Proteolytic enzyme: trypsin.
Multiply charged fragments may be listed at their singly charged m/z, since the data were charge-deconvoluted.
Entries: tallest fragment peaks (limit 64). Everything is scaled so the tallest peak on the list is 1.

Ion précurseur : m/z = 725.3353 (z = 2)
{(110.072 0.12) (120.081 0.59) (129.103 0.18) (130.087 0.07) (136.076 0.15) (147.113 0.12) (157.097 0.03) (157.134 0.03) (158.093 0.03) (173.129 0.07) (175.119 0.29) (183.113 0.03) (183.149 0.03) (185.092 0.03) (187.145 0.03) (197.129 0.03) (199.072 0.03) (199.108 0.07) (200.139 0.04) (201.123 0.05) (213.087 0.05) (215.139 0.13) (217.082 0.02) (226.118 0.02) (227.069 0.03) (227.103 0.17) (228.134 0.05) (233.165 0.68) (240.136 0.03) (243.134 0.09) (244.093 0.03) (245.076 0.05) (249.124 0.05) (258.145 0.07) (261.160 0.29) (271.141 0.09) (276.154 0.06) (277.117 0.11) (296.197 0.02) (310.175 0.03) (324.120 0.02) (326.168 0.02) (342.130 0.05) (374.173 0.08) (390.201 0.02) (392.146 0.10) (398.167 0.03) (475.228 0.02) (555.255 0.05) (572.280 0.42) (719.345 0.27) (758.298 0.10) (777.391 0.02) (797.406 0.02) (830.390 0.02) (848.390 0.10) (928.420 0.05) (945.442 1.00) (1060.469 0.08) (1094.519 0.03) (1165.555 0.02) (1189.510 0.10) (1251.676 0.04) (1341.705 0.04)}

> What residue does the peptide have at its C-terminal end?
R, arginine.

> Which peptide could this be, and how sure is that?
LFEDPEFPANDR, 0.99

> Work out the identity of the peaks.
y8 = 945.442 | a2 = 233.165 | imm. F = 120.081 | y5 = 572.280 | b2 = 261.160 | y1 = 175.119 | y6 = 719.345 | int(PE) = 227.103 | int(FE) = 277.117 | int(FED) = 392.146 | y7 = 848.390 | y10 = 1189.510 | y9 = 1060.469 | int(PEF) = 374.173 | int(PE-CO) = 199.108 | int(FE-CO) = 249.124 | y8-NH3 = 928.420 | int(EDP) = 342.130 | int(DP) = 213.087 | y5-NH3 = 555.255 | int(ED) = 245.076 | y1-NH3 = 158.093 | int(DP-CO) = 185.092 | int(PAND) = 398.167 | y4 = 475.228 | b3 = 390.201 | int(ED-CO) = 217.082 | int(EDP-H2O) = 324.120

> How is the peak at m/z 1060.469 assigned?
m/z 1060.469, ion y9, the last 9 residues (DPEFPANDR), charge 1+.

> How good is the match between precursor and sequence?
The error is -0.8 ppm relative to the theoretical m/z of 725.3359.